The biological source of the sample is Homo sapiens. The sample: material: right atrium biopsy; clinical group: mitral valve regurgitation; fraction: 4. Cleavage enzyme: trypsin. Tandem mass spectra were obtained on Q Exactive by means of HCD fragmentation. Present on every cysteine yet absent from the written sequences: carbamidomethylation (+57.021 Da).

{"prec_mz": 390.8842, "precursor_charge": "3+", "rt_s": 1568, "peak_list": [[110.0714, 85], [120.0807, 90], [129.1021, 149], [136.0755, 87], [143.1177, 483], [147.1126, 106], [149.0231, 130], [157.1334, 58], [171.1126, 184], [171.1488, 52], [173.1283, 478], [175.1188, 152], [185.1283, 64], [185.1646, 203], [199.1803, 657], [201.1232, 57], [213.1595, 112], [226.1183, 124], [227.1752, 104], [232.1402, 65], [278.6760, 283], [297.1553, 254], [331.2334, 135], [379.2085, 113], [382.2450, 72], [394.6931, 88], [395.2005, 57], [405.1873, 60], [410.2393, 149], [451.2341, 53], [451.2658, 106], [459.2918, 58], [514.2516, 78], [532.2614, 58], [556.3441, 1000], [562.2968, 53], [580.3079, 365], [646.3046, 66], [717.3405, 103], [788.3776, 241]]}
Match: AVVLAANH[Oxidation]FGR (confidence 0.75); else something unlisted (confidence 0.25)
Measured neutral mass: 1169.631 Da
Annotated peaks: y1 +R 175.1188 | y2 +G 232.1402 | y3 +F 379.2085 | y4 +H[Oxidation] 532.2614 | y5 +N 646.3046 | y6 +A 717.3405 | y7 +A 788.3776 | y7++ 394.6931 | y8++ +L 451.2341 | b2 +AV 171.1126 | y4-H2O 514.2516 | a2 143.1177 | imm. H 110.0714 | imm. F 120.0807